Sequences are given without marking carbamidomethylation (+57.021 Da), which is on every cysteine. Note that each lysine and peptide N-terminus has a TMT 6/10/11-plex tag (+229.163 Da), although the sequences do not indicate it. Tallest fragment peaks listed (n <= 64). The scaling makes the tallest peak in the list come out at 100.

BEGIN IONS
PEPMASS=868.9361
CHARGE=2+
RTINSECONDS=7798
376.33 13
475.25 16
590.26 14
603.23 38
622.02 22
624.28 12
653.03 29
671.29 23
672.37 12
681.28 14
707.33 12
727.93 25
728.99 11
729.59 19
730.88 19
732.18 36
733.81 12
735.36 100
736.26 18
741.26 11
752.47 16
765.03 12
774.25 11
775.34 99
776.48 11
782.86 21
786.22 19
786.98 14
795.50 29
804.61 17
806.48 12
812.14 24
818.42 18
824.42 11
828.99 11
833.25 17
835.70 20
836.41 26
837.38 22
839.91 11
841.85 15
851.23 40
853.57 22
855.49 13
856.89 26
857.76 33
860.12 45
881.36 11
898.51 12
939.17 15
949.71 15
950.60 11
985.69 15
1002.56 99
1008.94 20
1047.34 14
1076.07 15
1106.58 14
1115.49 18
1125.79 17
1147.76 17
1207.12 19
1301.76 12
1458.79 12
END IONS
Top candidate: GYATIPSQ[+0.9840]VDPVME, 0.50
Neutral mass: 1735.858 Da
Matched peaks:
y4 475.25
y5 590.26
y7 818.42
y9 1002.56
y10 1115.49
b5 735.36
b9 1147.76
b12 1458.79
y6-H2O 671.29
a5 707.33
precursor-H2O++ 860.12
y6-H2O M+1 672.37
b5 M+1 736.26

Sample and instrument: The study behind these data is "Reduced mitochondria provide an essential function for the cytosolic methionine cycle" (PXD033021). The specimen is from Paratrimastix pyriformis. Recorded for this sample: material: cells; tmt channels: differential centrifugation subcellular fractions (LOPIT). For digestion, trypsin was used. Acquisition: CID on Orbitrap Fusion. Fragments were measured at unit resolution, so match them within 0.5 m/z.